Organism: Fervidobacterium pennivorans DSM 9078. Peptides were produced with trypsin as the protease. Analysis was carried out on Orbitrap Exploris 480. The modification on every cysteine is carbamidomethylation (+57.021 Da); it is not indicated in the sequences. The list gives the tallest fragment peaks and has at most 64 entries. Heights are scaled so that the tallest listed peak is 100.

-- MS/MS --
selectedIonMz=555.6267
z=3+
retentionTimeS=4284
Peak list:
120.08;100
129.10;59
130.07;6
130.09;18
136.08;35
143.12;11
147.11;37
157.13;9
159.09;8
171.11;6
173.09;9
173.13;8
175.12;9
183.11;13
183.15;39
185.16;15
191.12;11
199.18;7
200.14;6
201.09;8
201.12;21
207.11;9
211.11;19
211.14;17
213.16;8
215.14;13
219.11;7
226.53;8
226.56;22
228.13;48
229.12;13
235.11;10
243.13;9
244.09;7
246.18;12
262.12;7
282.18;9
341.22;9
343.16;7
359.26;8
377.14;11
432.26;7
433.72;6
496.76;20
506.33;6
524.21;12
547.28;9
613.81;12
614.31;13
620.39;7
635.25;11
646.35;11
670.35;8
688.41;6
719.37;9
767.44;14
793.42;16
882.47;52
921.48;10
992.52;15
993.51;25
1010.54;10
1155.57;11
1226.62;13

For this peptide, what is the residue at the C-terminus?
Lysine (K)

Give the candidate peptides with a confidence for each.
LDPIAYAQFVDREK, 99%

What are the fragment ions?
120.08 immonium F, 129.10 y1-H2O, 130.09 y1-NH3, 136.08 immonium Y, 147.11 y1, 201.12 a2, 211.11 b2-H2O, 229.12 b2, 282.18 internal PIA, 432.26 y3, 496.76 y8(2+), 547.28 y4, 613.81 y10(2+), 614.31 y10(2+) M+1, 646.35 y5, 670.35 y11(2+), 793.42 y6, 921.48 y7, 992.52 y8, 1155.57 y9, 1226.62 y10

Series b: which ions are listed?
b2.

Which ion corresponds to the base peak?
m/z 120.08 = immonium F; the immonium ion of phenylalanine.

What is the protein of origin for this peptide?
Alpha/beta hydrolase (Ferpe_1221, H9UCR6), residues 251 to 264.